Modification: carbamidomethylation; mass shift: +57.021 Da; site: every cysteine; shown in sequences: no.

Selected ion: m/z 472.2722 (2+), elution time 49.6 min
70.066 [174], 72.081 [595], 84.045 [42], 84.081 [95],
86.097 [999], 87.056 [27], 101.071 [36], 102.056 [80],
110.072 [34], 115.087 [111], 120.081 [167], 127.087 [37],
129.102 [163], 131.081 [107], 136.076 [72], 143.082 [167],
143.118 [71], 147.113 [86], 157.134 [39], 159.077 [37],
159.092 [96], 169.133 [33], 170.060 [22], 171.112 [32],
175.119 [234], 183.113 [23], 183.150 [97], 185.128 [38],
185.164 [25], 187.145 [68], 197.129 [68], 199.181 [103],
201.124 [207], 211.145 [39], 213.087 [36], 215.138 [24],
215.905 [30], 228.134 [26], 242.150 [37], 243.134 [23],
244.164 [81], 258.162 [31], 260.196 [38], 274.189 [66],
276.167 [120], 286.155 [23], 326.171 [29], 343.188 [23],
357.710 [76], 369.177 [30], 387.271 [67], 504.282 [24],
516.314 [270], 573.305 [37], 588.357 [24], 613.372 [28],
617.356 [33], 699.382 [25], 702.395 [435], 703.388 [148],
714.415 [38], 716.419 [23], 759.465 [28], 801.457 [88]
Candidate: AAVWELVR
Confidence in the match: 98%
Chemical formula: C44H70N12O11; Calculated monoisotopic mass: 942.5287 Da; Share of listed intensity explained: 57%; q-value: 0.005; Measured neutral mass: 942.530 Da
Labelled peaks: 72.081: Imm-V, 84.045: Imm-E-H2O, 86.097: Imm-L/I, 102.056: Imm-E, 115.087: a2, 143.082: b2, 143.118: int. AV-CO, 159.092: Imm-W, 171.112: int. AV, 175.119: y1, 215.138: int. EL-CO, 242.150: b3, 243.134: int. EL, 258.162: int. VW-CO, 274.189: y2, 286.155: int. VW, 343.188: y5-NH3^2+, 387.271: y3, 516.314: y4, 702.395: y5, 801.457: y6

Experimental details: The sample was sourced from Frankia alni. Sample details: strain: ACN14a. For digestion, trypsin was used. Data acquired on Q Exactive HF.